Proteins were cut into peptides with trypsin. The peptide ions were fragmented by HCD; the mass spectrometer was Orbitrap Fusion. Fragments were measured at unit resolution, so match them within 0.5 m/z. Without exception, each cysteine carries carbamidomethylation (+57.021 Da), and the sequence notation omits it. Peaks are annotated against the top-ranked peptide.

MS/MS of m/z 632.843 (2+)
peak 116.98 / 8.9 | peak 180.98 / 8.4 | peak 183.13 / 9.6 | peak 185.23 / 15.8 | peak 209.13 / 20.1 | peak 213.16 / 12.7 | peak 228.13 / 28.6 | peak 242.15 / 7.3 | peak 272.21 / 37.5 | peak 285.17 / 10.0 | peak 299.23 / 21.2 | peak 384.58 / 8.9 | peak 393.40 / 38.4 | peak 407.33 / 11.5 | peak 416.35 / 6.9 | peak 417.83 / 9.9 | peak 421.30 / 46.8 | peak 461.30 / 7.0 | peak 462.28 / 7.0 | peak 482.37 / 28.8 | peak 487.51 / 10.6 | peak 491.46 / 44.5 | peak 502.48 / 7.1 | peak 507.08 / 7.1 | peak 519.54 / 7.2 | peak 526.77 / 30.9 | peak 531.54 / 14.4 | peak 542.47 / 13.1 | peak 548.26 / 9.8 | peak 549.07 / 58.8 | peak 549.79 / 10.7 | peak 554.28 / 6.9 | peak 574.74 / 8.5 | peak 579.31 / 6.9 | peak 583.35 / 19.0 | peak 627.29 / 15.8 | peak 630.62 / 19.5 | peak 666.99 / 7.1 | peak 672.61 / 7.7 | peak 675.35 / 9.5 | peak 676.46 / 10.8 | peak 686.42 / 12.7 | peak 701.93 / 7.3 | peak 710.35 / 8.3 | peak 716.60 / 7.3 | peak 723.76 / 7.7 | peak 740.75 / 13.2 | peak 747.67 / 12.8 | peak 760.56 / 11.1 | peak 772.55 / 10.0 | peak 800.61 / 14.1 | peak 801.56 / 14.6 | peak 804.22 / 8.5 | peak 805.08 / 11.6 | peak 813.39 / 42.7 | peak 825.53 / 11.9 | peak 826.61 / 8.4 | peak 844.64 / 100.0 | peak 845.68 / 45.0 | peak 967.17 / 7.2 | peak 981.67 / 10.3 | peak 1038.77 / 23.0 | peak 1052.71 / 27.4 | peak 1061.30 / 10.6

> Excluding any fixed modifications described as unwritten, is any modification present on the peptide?
No, none.

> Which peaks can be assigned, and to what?
844.64: y7, 421.30: b4, 845.68: y7 13C, 491.46: y8++, 393.40: a4, 526.77: y9++, 1052.71: y9, 185.23: a2, 531.54: y4, 747.67: y6, 213.16: b2, 981.67: y8, 716.60: b7-H2O

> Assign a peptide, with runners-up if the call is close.
VIAHPDTGWLR 99%